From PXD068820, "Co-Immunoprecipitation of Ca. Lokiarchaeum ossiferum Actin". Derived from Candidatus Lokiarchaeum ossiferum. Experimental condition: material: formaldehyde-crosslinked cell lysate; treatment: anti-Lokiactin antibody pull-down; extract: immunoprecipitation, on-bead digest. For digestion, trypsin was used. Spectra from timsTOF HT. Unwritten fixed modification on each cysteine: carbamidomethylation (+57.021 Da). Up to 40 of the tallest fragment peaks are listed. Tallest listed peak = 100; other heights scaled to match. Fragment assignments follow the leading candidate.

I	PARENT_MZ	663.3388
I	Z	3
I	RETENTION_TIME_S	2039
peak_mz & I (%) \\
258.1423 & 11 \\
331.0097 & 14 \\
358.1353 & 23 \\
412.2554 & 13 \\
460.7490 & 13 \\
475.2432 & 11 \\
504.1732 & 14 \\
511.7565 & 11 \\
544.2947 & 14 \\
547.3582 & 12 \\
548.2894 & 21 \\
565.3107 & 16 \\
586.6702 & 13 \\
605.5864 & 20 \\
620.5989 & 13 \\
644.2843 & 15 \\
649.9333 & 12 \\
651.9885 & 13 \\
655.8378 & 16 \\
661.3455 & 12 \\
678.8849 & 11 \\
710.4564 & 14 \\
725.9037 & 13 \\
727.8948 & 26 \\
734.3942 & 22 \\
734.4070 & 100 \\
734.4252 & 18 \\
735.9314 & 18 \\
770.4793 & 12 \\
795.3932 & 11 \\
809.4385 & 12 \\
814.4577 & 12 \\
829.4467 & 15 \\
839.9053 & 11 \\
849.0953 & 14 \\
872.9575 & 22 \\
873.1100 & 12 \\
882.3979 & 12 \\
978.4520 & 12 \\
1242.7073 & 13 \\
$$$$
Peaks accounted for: no assignments
Possible sequences: no peptide assigned
Observed mass: 1986.995 Da